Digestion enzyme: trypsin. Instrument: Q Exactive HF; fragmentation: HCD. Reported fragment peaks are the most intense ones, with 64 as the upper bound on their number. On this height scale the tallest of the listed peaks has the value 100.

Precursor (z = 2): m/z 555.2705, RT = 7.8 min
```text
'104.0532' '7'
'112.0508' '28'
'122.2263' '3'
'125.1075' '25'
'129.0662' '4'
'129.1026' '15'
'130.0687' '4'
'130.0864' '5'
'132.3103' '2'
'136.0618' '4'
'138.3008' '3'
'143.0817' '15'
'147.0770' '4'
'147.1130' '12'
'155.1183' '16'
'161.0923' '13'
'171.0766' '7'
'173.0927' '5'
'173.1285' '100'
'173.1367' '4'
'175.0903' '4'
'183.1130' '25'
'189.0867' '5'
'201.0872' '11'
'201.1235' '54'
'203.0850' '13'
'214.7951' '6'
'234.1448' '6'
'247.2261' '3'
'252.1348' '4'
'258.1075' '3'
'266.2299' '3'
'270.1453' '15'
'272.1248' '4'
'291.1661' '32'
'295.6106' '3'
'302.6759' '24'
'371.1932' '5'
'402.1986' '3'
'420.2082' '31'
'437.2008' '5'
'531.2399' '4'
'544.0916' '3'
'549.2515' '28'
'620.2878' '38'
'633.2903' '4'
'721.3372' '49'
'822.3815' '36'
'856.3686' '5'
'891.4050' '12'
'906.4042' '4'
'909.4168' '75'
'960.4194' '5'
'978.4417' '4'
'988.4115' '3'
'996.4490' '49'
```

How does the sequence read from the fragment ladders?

At charge 2+, a precursor m/z of 555.2705 gives a neutral mass of 1108.526 Da.

y ions read from the C-terminal end; the starting point is water plus a proton (19.018):
y1 147.1130: +128.0952 = K
y2 234.1448: +87.0318 = S
y3 291.1661: +57.0213 = G
y4 420.2082: +129.0421 = E
y5 549.2515: +129.0433 = E
y6 620.2878: +71.0363 = A
y7 721.3372: +101.0494 = T
y8 822.3815: +101.0443 = T
y9 909.4168: +87.0353 = S
y10 996.4490: +87.0322 = S
From the final y ion to the full peptide (MH+): 113.08 = L/I

Match: LSSTTAEEGSK, calculated mass 1108.525 Da. The steps do not tell L from I, so the letters chosen there are not shown by the ladders.

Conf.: near certain, 99%
Interpreted peaks: y1 = 147.1130; y2 = 234.1448; y3 = 291.1661; y4 = 420.2082; y5 = 549.2515; y6 = 620.2878; y7 = 721.3372; y8 = 822.3815; y9 = 909.4168; y10 = 996.4490; b2 = 201.1235; y1-H2O = 129.1026; y1-NH3 = 130.0864; y4-H2O = 402.1986; y5-H2O = 531.2399; y9-H2O = 891.4050; y10-H2O = 978.4417; b2-H2O = 183.1130; b3-H2O = 270.1453; b4-H2O = 371.1932; a2 = 173.1285; int(ST-CO) = 161.0923; int(ST-H2O) = 171.0766; int(TA) = 173.0927; int(ST) = 189.0867; int(AE) = 201.0872